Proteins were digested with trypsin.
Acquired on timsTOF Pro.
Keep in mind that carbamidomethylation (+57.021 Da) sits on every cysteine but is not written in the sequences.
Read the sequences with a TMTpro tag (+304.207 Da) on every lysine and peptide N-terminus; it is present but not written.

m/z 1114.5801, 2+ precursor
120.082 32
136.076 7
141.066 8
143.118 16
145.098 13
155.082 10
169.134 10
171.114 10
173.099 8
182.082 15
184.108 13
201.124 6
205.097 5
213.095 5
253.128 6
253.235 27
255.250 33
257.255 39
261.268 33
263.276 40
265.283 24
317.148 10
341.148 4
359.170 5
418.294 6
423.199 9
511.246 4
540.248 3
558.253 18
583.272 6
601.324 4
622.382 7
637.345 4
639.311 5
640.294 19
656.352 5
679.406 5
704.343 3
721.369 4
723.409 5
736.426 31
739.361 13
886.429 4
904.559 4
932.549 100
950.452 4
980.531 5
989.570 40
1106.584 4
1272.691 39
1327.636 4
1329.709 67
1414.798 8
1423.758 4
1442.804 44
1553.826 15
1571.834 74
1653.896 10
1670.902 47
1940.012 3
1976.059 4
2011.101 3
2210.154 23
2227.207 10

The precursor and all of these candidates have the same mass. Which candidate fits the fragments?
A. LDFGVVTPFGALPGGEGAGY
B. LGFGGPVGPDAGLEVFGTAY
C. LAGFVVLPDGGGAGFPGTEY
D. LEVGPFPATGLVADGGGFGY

The answer is B. Matches among the b and y ions: 2 for A, 14 for B, 2 for C and 2 for D.

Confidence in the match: 99%
Peak assignments:
| m/z | ion |
|---|---|
| 120.082 | F immonium |
| 136.076 | Y immonium |
| 143.118 | int(GL-28) |
| 155.082 | int(GP) |
| 171.114 | int(GL) |
| 182.082 | y1 |
| 205.097 | int(GF) |
| 359.170 | int(FGGP) |
| 418.294 | b1 |
| 540.248 | y5-18 |
| 558.253 | y5 |
| 583.272 | int(PDAGLE) |
| 622.382 | b3 |
| 639.311 | y6-18 |
| 679.406 | b4 |
| 736.426 | b5 |
| 904.559 | a7 |
| 932.549 | b7 |
| 989.570 | b8 |
| 1272.691 | b11 |
| 1329.709 | b12 |
| 1414.798 | a13 |
| 1442.804 | b13 |
| 1553.826 | b14-18 |
| 1571.834 | b14 |
| 1670.902 | b15 |
| 1976.059 | b18 |